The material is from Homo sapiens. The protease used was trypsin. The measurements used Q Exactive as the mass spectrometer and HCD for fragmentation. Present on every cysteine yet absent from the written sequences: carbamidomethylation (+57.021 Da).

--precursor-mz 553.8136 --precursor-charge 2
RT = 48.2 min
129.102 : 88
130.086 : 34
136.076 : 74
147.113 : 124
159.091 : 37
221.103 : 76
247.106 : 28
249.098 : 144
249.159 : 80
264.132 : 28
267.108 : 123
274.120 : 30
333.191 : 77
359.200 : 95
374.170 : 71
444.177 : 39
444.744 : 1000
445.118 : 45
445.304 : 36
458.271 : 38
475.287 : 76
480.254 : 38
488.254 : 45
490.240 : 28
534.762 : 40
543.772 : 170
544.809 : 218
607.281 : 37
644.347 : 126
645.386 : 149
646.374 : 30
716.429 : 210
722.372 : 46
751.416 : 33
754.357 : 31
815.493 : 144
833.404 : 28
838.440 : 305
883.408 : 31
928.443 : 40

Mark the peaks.
129.10 (y1-H2O), 130.09 (y1-NH3), 136.08 (Y immonium), 147.11 (y1), 264.13 (a2), 274.12 (b2-H2O), 374.17 (b3-NH3), 475.29 (y4), 544.81 (prec-H2O^2), 645.39 (y6), 716.43 (y7), 815.49 (y8)

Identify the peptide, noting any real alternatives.
QYVAGITNLK
Probability correct: 0.99

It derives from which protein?
Lactotransferrin (LTF, P02788), residues 685 to 694.